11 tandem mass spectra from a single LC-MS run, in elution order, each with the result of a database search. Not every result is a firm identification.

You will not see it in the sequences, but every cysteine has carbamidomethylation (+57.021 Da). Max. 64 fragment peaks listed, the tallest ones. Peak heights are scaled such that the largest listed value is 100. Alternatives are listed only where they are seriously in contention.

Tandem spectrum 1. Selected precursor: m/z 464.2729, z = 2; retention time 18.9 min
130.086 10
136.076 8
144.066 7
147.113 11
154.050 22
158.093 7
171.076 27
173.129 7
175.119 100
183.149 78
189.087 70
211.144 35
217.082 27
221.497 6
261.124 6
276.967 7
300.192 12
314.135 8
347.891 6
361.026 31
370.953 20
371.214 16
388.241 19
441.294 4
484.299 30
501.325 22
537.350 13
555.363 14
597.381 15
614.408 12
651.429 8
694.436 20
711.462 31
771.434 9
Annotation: {"y1-NH3": 158.093, "y1": 175.119, "internal PL-CO": 183.149, "a2": 189.087, "internal PL": 211.144, "b2": 217.082, "b3": 314.135, "y3-NH3": 371.214, "y3": 388.241, "y4-NH3": 484.299, "y4": 501.325, "internal PLIGR": 537.350, "y5-NH3": 597.381, "y5": 614.408, "y6-NH3": 694.436, "y6": 711.462}
Candidates, best first:
#1 SEPLIGRR, very high, 99%
Mass error: +1.6 ppm
Cleavages seen: 5 of 7
Species: Equus caballus

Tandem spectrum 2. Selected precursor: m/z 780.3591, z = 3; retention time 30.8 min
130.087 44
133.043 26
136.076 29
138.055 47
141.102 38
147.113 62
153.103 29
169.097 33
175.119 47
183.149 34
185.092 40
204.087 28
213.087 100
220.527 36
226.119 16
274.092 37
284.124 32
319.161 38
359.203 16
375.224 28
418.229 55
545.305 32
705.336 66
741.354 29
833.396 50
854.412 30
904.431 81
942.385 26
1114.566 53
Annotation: {"imm. C(cam)": 133.043, "a2": 141.102, "b2": 169.097, "y1": 175.119, "b3": 284.124, "y3": 359.203, "y5": 545.305, "y6": 705.336, "y7": 833.396, "y8": 904.431, "y10": 1114.566}
Candidates, best first:
#1 APDPCRPSPCSPLAQCSVSPR, high, 90%
Mass error: -2.6 ppm
Cleavages seen: 9 of 20
Species: Equus caballus

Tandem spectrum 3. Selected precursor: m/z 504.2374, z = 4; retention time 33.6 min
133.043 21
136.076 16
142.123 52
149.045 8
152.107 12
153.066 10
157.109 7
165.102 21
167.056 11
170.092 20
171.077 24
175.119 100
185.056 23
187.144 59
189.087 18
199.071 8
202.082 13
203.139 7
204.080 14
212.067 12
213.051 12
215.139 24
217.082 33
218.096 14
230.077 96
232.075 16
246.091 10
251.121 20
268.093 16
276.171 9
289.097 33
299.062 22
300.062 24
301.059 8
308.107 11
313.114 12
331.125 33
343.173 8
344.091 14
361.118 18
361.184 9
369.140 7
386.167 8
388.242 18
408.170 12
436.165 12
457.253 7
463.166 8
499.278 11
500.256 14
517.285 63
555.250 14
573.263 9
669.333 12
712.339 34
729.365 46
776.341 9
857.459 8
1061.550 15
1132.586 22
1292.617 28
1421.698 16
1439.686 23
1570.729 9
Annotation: {"imm. C(cam)": 133.043, "y1-H2O": 157.109, "y1": 175.119, "a2": 187.144, "b2": 215.139, "internal CAG": 289.097, "internal TDN-H2O": 313.114, "internal TDN": 331.125, "internal EGR": 343.173, "internal DNM": 361.118, "y3": 388.242, "internal FCAG": 436.165, "y4-H2O": 499.278, "y4-NH3": 500.256, "y4": 517.285, "internal PDEGR": 555.250, "y6-NH3": 712.339, "y6": 729.365, "y7": 857.459, "y9": 1061.550, "y10": 1132.586, "y11": 1292.617, "y12": 1439.686, "y13": 1570.729}
Candidates, best first:
#1 ITDNMFCAGFKPDEGRR, very high, 99%
Mass error: +0.4 ppm
Cleavages seen: 11 of 16
Species: Equus caballus

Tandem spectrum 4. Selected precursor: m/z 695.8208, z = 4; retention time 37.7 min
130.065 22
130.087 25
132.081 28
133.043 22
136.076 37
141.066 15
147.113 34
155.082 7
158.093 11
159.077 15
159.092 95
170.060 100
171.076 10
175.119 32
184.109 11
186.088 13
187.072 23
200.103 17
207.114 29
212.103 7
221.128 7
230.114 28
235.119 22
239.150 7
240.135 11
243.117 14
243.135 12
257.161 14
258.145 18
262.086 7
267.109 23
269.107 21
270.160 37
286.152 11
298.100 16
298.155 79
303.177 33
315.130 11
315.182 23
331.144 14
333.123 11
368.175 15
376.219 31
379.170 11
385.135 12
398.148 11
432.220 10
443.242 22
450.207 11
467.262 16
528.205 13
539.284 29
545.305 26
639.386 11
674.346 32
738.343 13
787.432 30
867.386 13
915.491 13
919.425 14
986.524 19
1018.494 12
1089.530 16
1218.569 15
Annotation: {"y1-NH3": 130.087, "imm. C(cam)": 133.043, "imm. Y": 136.076, "y1": 147.113, "b2++": 158.093, "imm. W": 159.092, "y2-H2O": 257.161, "y2-NH3": 258.145, "b2-NH3": 298.155, "internal QGE": 315.130, "b2": 315.182, "internal CAV": 331.144, "internal TCA": 333.123, "internal VMH": 368.175, "y3": 376.219, "internal MHE": 398.148, "b3": 443.242, "y4": 539.284, "y7": 919.425, "y8": 1018.494, "y9": 1089.530, "y10": 1218.569}
Candidates, best first:
#1 WKQGESFTCAVMHEAVENHYTQK, high, 90%
Mass error: +2.1 ppm
Cleavages seen: 9 of 22
Species: Equus caballus

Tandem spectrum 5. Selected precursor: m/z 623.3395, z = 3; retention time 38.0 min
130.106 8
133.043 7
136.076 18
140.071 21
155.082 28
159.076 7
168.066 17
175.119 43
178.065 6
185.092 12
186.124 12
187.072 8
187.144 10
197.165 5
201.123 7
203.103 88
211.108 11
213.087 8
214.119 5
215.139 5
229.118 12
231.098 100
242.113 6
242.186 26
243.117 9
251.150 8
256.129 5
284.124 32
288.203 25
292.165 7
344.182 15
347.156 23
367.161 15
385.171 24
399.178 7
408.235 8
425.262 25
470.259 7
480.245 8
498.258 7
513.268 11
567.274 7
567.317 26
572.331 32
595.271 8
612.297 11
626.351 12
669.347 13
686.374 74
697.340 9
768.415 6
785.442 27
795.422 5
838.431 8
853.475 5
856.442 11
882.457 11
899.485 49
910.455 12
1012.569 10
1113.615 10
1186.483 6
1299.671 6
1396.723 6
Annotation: {"internal PG": 155.082, "internal GE-CO": 159.076, "y1": 175.119, "internal NV-CO": 186.124, "internal GE": 187.072, "internal TL-CO": 187.144, "a2": 203.103, "b2-H2O": 213.087, "internal NV": 214.119, "internal TL": 215.139, "b2": 231.098, "internal LK": 242.186, "internal HL": 251.150, "internal PGE": 284.124, "y2": 288.203, "b3": 344.182, "internal PGET": 385.171, "internal NFH": 399.178, "y3-NH3": 408.235, "y3": 425.262, "internal PGETL": 498.258, "y4": 572.331, "internal PGETLN": 612.297, "b6": 626.351, "y5-NH3": 669.347, "y5": 686.374, "y6-NH3": 768.415, "y6": 785.442, "b8-H2O": 838.431, "b8": 856.442, "y7-NH3": 882.457, "y7": 899.485, "y8": 1012.569, "y9": 1113.615, "y11": 1299.671, "y12": 1396.723}
Candidates, best first:
#1 TELKPGETLNVNFHLR, very high, 99%
Mass error: +0.8 ppm
Cleavages seen: 14 of 15
Species: Equus caballus

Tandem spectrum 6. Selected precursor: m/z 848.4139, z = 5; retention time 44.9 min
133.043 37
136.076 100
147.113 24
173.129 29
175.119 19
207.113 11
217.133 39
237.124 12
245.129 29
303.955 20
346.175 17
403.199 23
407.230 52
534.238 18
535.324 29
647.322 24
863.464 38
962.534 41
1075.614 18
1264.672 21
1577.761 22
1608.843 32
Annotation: {"imm. C(cam)": 133.043, "imm. Y": 136.076, "y1": 147.113, "internal PF-CO": 217.133, "a2": 237.124, "internal PF": 245.129, "internal PFT": 346.175, "internal PFTG": 403.199, "y3": 407.230, "internal PFTGM": 534.238, "y4": 535.324, "internal PFTGMI": 647.322, "y7": 863.464, "y8": 962.534, "y9": 1075.614, "y14": 1608.843}
Candidates, best first:
#1 YTAQSHRPHQGVDVLCSDGSTVYAPFTGMIVAQEKPYK, low, 60%

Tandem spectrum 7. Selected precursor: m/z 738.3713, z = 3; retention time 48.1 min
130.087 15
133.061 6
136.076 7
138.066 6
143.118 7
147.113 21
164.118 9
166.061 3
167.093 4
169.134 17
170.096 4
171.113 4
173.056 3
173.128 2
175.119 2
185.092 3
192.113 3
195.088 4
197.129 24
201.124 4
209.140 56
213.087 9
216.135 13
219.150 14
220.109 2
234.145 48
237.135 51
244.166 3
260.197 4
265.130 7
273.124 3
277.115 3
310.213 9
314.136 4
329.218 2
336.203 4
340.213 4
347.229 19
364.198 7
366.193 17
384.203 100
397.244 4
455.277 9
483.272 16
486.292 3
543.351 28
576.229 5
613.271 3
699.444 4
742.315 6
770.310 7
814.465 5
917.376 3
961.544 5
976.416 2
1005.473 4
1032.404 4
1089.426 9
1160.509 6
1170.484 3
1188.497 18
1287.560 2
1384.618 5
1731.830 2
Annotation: {"y1-NH3": 130.087, "y1": 147.113, "internal GH-CO": 167.093, "internal VP-CO": 169.134, "internal DG": 173.056, "internal IS-CO": 173.128, "internal PD-CO": 185.092, "internal GH": 195.088, "internal VP": 197.129, "internal IS": 201.124, "internal VH-CO": 209.140, "internal PD": 213.087, "y2-H2O": 216.135, "a2": 219.150, "y2": 234.145, "internal VH": 237.135, "internal PVI": 310.213, "internal PDT": 314.136, "y3-H2O": 329.218, "internal VHV": 336.203, "y3": 347.229, "b3-H2O": 366.193, "b3": 384.203, "internal PVIS": 397.244, "a4": 455.277, "b4": 483.272, "y5": 543.351, "internal PDTFD": 576.229, "y7": 699.444, "y8": 814.465, "y9": 961.544}
Candidates, best first:
#1 FVHVPDTFDGHFDGVPVISK, high, 90%
Mass error: -1.5 ppm
Cleavages seen: 9 of 19
Species: Equus caballus

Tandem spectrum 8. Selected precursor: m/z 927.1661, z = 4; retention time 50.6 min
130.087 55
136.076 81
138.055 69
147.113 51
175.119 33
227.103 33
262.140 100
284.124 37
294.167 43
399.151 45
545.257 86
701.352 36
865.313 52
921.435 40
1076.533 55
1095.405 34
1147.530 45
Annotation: {"y1-NH3": 130.087, "imm. Y": 136.076, "y1": 147.113, "internal PE": 227.103, "y2": 262.140, "internal GPE": 284.124, "b2": 294.167, "internal PADD": 399.151, "y5": 545.257, "b5": 701.352, "y7": 865.313, "b7": 921.435, "y9": 1095.405, "b9": 1147.530}
Candidates, best first:
#1 RHPYFYGPELLFHAEEYKADFTECCPADDK, high, 90%
Mass error: +0.3 ppm
Cleavages seen: 9 of 29
Species: Equus caballus

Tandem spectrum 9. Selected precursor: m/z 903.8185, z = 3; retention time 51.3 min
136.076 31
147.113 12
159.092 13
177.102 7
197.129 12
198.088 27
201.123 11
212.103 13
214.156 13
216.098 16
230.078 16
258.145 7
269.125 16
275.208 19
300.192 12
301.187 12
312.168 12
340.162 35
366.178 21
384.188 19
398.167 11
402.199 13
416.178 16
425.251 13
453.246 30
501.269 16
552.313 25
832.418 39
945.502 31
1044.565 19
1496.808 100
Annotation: {"y1": 147.113, "internal GSA-H2O": 198.088, "b2": 201.123, "internal PGG": 212.103, "internal GSA": 216.098, "internal DGG": 230.078, "internal GLS": 258.145, "internal PGGG": 269.125, "y2": 275.208, "internal LSV": 300.192, "internal PGGGA": 340.162, "internal PGGGAL": 453.246, "y4-NH3": 501.269, "y7": 832.418, "y8": 945.502, "y9": 1044.565, "y15": 1496.808}
Candidates, best first:
#1 LSDGGVGLSVGSAIPGGGALVLGQEQDKK, high, 90%
Mass error: -0.3 ppm
Cleavages seen: 7 of 28
Species: Equus caballus

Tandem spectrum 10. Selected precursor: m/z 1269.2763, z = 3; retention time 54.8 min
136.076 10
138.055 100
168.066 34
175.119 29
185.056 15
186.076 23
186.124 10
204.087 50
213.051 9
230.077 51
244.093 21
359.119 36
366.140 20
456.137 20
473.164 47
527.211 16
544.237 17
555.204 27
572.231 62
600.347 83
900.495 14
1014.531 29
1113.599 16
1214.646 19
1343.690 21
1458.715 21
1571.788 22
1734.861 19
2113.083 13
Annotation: {"imm. Y": 136.076, "y1": 175.119, "b2-NH3": 213.051, "b2": 230.077, "internal NE": 244.093, "b3": 359.119, "b4-NH3": 456.137, "b4": 473.164, "a5": 544.237, "b5-NH3": 555.204, "b5": 572.231, "y5": 600.347, "y8": 900.495, "y9": 1014.531, "y10": 1113.599, "y11": 1214.646, "y12": 1343.690, "y13": 1458.715, "y14": 1571.788, "y15": 1734.861, "y18": 2113.083}
Candidates, best first:
#1 DNENVVGEYSSELEKHQLYIDETVNSNVPTNIR, high, 90%
Mass error: -0.2 ppm
Cleavages seen: 15 of 32
Species: Equus caballus

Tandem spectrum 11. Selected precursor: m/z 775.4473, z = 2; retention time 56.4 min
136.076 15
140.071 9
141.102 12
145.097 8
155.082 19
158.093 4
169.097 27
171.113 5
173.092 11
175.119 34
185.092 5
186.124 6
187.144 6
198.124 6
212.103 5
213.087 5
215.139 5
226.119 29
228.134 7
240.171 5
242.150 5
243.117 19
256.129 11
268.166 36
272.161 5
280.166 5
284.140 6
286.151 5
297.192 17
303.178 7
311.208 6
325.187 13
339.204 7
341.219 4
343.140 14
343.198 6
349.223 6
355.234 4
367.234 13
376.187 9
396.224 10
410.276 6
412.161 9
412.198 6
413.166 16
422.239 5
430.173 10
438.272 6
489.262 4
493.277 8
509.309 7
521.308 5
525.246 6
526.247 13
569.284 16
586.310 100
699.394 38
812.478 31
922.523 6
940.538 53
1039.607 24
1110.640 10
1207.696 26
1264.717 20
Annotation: {"internal PA-CO": 141.102, "a2": 145.097, "b2-H2O": 155.082, "y1-NH3": 158.093, "internal PA": 169.097, "internal LG": 171.113, "b2": 173.092, "y1": 175.119, "internal TL-CO": 187.144, "internal TL": 215.139, "internal GPA": 226.119, "internal VQ": 228.134, "internal QL": 242.150, "b3-H2O": 268.166, "internal TLG": 272.161, "internal PW": 284.140, "y2-NH3": 286.151, "y2": 303.178, "b4-H2O": 325.187, "internal LGPA": 339.204, "internal VQL": 341.219, "b4": 343.198, "internal QLL": 355.234, "internal PAVQ": 396.224, "internal PWQ": 412.198, "b5-H2O": 422.239, "y3": 489.262, "b6-H2O": 493.277, "internal PAVQL": 509.309, "y4-NH3": 569.284, "y4": 586.310, "y5": 699.394, "y6": 812.478, "y7": 940.538, "y8": 1039.607, "y9": 1110.640, "y10": 1207.696, "y11": 1264.717}
Candidates, best first:
#1 ATLGPAVQLLPWQR, very high, 99%
Mass error: +1.5 ppm
Cleavages seen: 12 of 13
Species: Equus caballus

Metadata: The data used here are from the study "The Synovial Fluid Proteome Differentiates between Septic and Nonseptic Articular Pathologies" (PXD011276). This sample is of Equus caballus origin. Recorded for this sample: material: synovial fluid; health: osteoarthritis; extract: ProteoMiner low-abundance protein enrichment, on-bead tryptic digest. The digesting enzyme was trypsin. The mass spectrometer was Q Exactive.